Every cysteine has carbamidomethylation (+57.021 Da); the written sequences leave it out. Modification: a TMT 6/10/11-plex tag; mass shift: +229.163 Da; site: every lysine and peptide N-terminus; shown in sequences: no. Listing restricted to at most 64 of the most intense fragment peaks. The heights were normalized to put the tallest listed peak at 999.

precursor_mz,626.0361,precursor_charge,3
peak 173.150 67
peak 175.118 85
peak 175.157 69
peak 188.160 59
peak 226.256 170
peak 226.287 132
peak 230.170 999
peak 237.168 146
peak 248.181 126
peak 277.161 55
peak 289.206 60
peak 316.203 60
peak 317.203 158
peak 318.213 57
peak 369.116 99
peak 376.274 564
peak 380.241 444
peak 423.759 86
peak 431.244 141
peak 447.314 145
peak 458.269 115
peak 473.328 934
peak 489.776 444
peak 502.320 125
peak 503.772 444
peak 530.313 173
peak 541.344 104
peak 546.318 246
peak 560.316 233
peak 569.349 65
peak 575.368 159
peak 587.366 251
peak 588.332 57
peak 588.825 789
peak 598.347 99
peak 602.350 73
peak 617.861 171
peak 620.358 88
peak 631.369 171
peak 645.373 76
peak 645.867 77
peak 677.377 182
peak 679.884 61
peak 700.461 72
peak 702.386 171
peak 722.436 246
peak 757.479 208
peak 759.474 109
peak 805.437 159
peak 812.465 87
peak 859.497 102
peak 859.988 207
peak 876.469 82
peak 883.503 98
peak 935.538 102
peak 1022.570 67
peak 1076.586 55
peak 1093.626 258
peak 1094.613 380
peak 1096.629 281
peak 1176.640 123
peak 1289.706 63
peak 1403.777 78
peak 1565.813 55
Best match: KGDSCLGINPK (prob. 99%)
Chemical formula: C73[13C]12H145N18[15N]3O23S
Calculated monoisotopic mass: 1875.0857 Da
Mass error: +0.4 ppm
Explained intensity: 50%
Taxon: Homo sapiens
Measured neutral mass: 1875.086 Da
Peak assignments:
peak 173.150 67 unassigned
peak 175.118 85 unassigned
peak 175.157 69 unassigned
peak 188.160 59 unassigned
peak 226.256 170 unassigned
peak 226.287 132 unassigned
peak 230.170 999 whole tag
peak 237.168 146 y(2)(2+)
peak 248.181 126 unassigned
peak 277.161 55 unassigned
peak 289.206 60 unassigned
peak 316.203 60 unassigned
peak 317.203 158 unassigned
peak 318.213 57 unassigned
peak 369.116 99 unassigned
peak 376.274 564 y(1)
peak 380.241 444 b(3)(2+)
peak 423.759 86 b(4)(2+)
peak 431.244 141 unassigned
peak 447.314 145 unassigned
peak 458.269 115 unassigned
peak 473.328 934 y(2)
peak 489.776 444 unassigned
peak 502.320 125 unassigned
peak 503.772 444 b(5)(2+)
peak 530.313 173 unassigned
peak 541.344 104 unassigned
peak 546.318 246 unassigned
peak 560.316 233 b(6)(2+)
peak 569.349 65 unassigned
peak 575.368 159 unassigned
peak 587.366 251 y(3)
peak 588.332 57 unassigned
peak 588.825 789 b(7)(2+)
peak 598.347 99 unassigned
peak 602.350 73 unassigned
peak 617.861 171 unassigned
peak 620.358 88 parent-NH3(3+)
peak 631.369 171 unassigned
peak 645.373 76 b(8)(2+)
peak 645.867 77 unassigned
peak 677.377 182 unassigned
peak 679.884 61 unassigned
peak 700.461 72 y(4)
peak 702.386 171 b(9)(2+)
peak 722.436 246 unassigned
peak 757.479 208 y(5)
peak 759.474 109 b(3)
peak 805.437 159 unassigned
peak 812.465 87 unassigned
peak 859.497 102 unassigned
peak 859.988 207 unassigned
peak 876.469 82 unassigned
peak 883.503 98 unassigned
peak 935.538 102 unassigned
peak 1022.570 67 unassigned
peak 1076.586 55 unassigned
peak 1093.626 258 unassigned
peak 1094.613 380 unassigned
peak 1096.629 281 unassigned
peak 1176.640 123 b(7)
peak 1289.706 63 b(8)
peak 1403.777 78 b(9)
peak 1565.813 55 unassigned

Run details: The sample derives from Homo sapiens. The sample: strain: SaOS-2; material: osteosarcoma cells; tmt mix: MST4 overexpression and empty vector control, three replicates each. The enzyme used for digestion was trypsin. Acquisition details: instrument Orbitrap Fusion, fragmentation HCD.